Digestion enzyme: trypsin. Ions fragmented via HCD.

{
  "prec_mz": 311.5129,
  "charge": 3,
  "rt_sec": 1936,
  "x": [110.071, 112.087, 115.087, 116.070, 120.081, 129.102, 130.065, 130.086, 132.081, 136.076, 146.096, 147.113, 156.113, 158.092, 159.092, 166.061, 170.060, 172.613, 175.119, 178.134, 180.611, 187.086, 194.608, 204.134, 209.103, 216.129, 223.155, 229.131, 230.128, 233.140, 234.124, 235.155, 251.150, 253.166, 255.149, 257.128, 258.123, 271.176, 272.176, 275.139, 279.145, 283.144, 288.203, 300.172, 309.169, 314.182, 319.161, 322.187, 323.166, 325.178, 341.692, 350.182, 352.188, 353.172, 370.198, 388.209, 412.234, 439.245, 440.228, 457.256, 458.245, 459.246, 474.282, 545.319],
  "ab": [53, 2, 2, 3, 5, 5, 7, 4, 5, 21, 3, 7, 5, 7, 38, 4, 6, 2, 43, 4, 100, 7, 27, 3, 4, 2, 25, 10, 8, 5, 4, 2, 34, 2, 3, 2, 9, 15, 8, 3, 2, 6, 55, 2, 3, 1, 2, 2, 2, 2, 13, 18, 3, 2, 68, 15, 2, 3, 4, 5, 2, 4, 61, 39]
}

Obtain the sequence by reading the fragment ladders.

The precursor ion (m/z 311.5129, charge 3+) has a neutral mass of 931.517 Da.

Stepping through the y ions from the C-terminus, beginning from water plus a proton (19.018):
y1 175.119: +156.101 = R
y2 288.203: +113.084 = L/I
y3 474.282: +186.079 = W
y4 545.319: +71.037 = A
Last y -> MH+ (whole peptide): 387.21 = a stretch that the mass alone does not identify

b fragments, read from the N-terminus, starting with one proton (1.007):
b2 251.150: +250.143 = maybe H + L/I; order not shown
b3 388.209: +137.059 = H
b4 459.246: +71.037 = A
What is left from the last b ion to MH+ less water: 455.27 = a stretch that the mass alone does not identify

Combined: <gap 250.143>HAWLR. These steps give only the mass of each gap. L is written for L/I.

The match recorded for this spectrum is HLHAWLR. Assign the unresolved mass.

250.143: HL, 250.143 by calculation
The peptide's calculated mass is 931.514 Da.

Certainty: 0.98
Identified fragments: 175.119 -> y1 | 288.203 -> y2 | 474.282 -> y3 | 545.319 -> y4 | 341.692 -> y5^2+ | 251.150 -> b2 | 388.209 -> b3 | 194.608 -> b3^2+ | 459.246 -> b4 | 230.128 -> b4^2+ | 323.166 -> b5^2+ | 158.092 -> y1-17 | 271.176 -> y2-17 | 457.256 -> y3-17 | 229.131 -> y3-17^2+ | 233.140 -> b2-18 | 370.198 -> b3-18 | 223.155 -> a2 | 209.103 -> internal HA | 258.123 -> internal AW | 272.176 -> internal WL-28 | 300.172 -> internal WL | 322.187 -> internal LHA | 110.071 -> H immonium | 112.087 -> R-17 immonium | 159.092 -> W immonium